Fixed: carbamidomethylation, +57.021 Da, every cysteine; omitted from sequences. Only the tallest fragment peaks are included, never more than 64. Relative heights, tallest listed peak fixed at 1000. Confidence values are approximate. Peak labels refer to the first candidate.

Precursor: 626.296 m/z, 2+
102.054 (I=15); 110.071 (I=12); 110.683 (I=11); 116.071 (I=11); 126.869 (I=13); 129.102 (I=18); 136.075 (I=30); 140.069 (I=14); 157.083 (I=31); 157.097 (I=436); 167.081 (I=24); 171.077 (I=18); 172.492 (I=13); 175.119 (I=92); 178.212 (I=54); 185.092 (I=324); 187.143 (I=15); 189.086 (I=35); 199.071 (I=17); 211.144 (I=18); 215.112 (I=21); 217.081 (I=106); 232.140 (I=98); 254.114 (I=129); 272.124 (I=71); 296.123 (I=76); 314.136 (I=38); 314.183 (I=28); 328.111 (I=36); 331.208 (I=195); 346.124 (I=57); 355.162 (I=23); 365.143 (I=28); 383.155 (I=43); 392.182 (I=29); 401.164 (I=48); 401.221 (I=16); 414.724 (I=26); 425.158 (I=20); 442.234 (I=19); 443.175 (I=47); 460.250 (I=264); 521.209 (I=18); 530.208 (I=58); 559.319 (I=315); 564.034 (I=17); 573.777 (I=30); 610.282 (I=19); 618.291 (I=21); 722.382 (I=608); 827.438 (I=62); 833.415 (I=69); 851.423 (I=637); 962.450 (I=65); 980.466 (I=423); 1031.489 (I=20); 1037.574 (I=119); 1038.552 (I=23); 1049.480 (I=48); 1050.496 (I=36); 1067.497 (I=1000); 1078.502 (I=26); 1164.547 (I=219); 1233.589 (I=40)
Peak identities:
175.119	y1
232.140	y2
331.208	y3
460.250	y4
559.319	y5
722.382	y6
851.423	y7
980.466	y8
1067.497	y9
1164.547	y10
185.092	b2
272.124	b3
401.164	b4
530.208	b5
215.112	y2-NH3
314.183	y3-NH3
833.415	y7-H2O
962.450	y8-H2O
1049.480	y9-H2O
573.777	y10-H2O(2+)
167.081	b2-H2O
254.114	b3-H2O
383.155	b4-H2O
157.097	a2
189.086	internal SE-CO
199.071	internal SE-H2O
217.081	internal SE
296.123	internal PSE-H2O
314.136	internal PSE
328.111	internal SEE-H2O
346.124	internal SEE
392.182	internal EYV
443.175	internal PSEE
102.054	immonium E
136.075	immonium Y
Peptide: SPSEEYVEVGR (confidence 99%)
Calculated mass: 1250.5779 Da | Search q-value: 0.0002 | Observed mass: 1250.577 Da | Order not shown by the fragments: none

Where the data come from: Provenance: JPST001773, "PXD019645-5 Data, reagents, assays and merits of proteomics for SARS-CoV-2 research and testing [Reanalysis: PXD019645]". Enzyme: trypsin. Instrument: Orbitrap Fusion Lumos.